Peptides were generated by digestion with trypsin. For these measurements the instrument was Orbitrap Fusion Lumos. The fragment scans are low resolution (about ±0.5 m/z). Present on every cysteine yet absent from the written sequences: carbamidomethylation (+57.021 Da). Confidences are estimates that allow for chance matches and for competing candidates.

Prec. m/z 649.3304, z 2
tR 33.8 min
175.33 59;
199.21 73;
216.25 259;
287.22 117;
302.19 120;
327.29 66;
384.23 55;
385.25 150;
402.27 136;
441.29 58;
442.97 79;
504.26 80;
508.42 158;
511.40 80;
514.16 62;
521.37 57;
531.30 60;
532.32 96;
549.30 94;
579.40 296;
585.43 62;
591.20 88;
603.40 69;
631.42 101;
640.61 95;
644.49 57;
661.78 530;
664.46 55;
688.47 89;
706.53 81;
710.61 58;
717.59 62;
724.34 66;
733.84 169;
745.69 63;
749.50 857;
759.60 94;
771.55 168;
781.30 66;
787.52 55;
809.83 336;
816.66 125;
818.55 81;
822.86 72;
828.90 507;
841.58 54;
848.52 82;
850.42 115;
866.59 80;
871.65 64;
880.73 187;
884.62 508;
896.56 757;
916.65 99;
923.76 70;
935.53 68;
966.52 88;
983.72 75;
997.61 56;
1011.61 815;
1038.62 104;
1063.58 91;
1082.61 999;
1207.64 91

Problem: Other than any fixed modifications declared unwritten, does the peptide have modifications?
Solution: No, none to report.

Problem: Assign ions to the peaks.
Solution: 175.33 (y(1)) | 199.21 (b(2)-NH3) | 216.25 (b(2)) | 287.22 (b(3)) | 384.23 (b(4)-H2O) | 385.25 (b(4)-NH3) | 402.27 (b(4)) | 508.42 (y(4)) | 521.37 (a(5)) | 531.30 (b(5)-H2O) | 532.32 (b(5)-NH3) | 549.30 (b(5)) | 579.40 (y(5)) | 631.42 (b(6)-NH3) | 640.61 (p-H2O++) | 749.50 (y(7)) | 896.56 (y(8)) | 1011.61 (y(9)) | 1082.61 (y(10))

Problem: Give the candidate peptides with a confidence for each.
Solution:
#1 TNADFVAASFVR | 99%

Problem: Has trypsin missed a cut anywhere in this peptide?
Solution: Missed cleavages: none.

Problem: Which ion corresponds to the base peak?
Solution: The ion at m/z 1082.61 is y(10), corresponding to the last 10 residues (ADFVAASFVR), charge 1+.